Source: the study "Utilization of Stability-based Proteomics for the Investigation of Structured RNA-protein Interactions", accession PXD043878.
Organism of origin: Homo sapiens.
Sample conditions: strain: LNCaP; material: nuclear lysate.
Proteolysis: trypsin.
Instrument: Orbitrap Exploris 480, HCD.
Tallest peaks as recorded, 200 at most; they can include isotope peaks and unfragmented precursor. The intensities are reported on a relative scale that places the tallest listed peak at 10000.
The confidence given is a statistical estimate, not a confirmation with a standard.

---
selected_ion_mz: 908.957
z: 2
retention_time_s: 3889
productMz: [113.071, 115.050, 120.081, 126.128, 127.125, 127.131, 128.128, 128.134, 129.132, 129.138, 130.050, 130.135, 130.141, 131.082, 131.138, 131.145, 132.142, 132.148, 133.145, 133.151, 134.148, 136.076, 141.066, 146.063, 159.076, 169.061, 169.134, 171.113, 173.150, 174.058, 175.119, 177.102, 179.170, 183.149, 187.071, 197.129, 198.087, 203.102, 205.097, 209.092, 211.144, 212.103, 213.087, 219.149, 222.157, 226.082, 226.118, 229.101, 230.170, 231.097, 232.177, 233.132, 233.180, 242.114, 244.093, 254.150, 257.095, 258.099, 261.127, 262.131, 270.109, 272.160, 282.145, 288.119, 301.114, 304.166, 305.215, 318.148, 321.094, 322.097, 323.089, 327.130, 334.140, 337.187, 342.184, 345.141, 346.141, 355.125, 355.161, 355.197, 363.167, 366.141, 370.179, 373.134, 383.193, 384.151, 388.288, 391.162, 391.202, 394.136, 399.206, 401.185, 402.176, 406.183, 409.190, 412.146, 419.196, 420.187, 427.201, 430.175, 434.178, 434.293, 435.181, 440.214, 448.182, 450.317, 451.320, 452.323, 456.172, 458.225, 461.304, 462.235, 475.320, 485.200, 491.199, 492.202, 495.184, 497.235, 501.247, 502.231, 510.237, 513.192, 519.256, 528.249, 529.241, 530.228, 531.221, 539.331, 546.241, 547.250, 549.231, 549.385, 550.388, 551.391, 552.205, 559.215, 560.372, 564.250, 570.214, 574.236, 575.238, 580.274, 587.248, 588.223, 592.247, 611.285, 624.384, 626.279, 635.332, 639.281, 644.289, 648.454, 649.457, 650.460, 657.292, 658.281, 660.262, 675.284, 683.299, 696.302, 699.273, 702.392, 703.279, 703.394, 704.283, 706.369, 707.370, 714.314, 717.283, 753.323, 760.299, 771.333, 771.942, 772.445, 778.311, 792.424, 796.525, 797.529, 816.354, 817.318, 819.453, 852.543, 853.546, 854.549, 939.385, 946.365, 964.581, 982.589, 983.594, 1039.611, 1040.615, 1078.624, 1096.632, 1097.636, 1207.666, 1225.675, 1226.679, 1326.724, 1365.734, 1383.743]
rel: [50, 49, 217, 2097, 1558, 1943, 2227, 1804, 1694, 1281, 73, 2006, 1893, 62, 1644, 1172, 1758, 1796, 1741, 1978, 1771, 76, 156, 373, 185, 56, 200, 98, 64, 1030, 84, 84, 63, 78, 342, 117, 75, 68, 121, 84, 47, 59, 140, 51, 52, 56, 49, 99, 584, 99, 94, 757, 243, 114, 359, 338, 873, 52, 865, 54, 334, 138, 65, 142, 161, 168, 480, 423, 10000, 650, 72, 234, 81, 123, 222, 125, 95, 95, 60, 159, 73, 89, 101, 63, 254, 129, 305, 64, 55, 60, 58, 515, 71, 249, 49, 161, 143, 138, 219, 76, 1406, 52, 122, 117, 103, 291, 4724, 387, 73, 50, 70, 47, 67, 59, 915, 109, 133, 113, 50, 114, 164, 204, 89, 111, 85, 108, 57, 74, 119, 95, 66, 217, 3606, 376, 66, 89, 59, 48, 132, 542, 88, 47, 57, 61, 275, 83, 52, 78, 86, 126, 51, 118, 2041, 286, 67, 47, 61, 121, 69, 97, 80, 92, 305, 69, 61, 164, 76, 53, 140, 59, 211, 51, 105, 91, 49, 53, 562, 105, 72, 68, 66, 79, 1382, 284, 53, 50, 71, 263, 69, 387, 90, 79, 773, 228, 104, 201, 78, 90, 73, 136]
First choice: [+42.0106]-MM[+15.9949]LGTEGGEGFVVK[+304.2071] (95%)
Mods: acetylation on the N-terminus, oxidation on M2 and a TMTpro tag on K14
Molecular formula: C73[13C]7H130N16[15N]2O25S2
Monoisotopic mass: 1815.9071 Da
Share of listed intensity explained: 87%
Bond coverage: 13 of 13
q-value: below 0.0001
From protein: Heterogeneous nuclear ribonucleoprotein H (HNRNPH1, P31943)
Position in protein: 1-14
What each peak is: y1+ (451.320), y2+ (550.388), y3+ (649.457), y4+ (796.525), y5+ (853.546), y6+ (982.589), y7+ (1039.611), y8+ (1096.632), y9+ (1225.675), y10+ (1326.724), y11+ (1383.743), b1+ (174.058), b2+ (321.094), b3+ (434.178), b4+ (491.199), b5+ (592.247), b7+ (778.311), y1-NH3+ (434.293), y6-H2O+ (964.581), y8-H2O+ (1078.624), y9-H2O+ (1207.666), y11-H2O+ (1365.734), b2-CH4SO+ (257.095), b3-CH4SO+ (370.179), b4-CH4SO+ (427.201), b5-CH4SO+ (528.249), b5-H2O+ (574.236), b6-CH4SO+ (657.292), b6-H2O+ (703.279), b7-CH4SO+ (714.314), b7-H2O+ (760.299), b8-CH4SO+ (771.333), b8-H2O+ (817.318), b9-H2O+ (946.365), a1+ (146.063), a3+ (406.183), a5+ (564.250), int(GG) (115.050), int(GT-CO) (131.082), int(GT-H2O) (141.066), int(GT) (159.076), int(EG-H2O) (169.061), int(LG) (171.113), int(GF-CO) (177.102), int(EG) (187.071), int(TE-CO) (203.102), int(GF) (205.097), int(TE-H2O) (213.087), int(EGG-H2O) (226.082), int(TE) (231.097), int(M[+15.9949]L-CO) (233.132), int(EGG) (244.093), int(LGT-H2O) (254.150), int(M[+15.9949]L) (261.127), int(GTE-H2O) (270.109), int(LGT) (272.160), int(GTE) (288.119), int(GGEG) (301.114), int(GFV) (304.166), int(M[+15.9949]LG) (318.148), int(EGF) (334.140), int(GTEG) (345.141), int(EGGE) (373.134), int(GEGF) (391.162), int(M[+15.9949]LGT) (419.196), F immonium (120.081), intact tag (305.215), tag reporter (126.128), tag reporter (127.125), tag reporter (127.131), tag reporter (128.128), tag reporter (128.134), tag reporter (129.132), tag reporter (129.138), tag reporter (130.135), tag reporter (130.141), tag reporter (131.138), tag reporter (131.145), tag reporter (132.142), tag reporter (132.148), tag reporter (133.145), tag reporter (133.151), tag reporter (134.148), b2-CH4SO+ iso1 (258.099), int(M[+15.9949]L) iso1 (262.131), b2+ iso1 (322.097), b3+ iso1 (435.181), y1+ iso1 (452.323), b4+ iso1 (492.202), y2+ iso1 (551.391), b5-H2O+ iso1 (575.238), y3+ iso1 (650.460), b6-H2O+ iso1 (704.283), y4+ iso1 (797.529), y5+ iso1 (854.549), y6+ iso1 (983.594), y7+ iso1 (1040.615), y8+ iso1 (1097.636), y9+ iso1 (1226.679)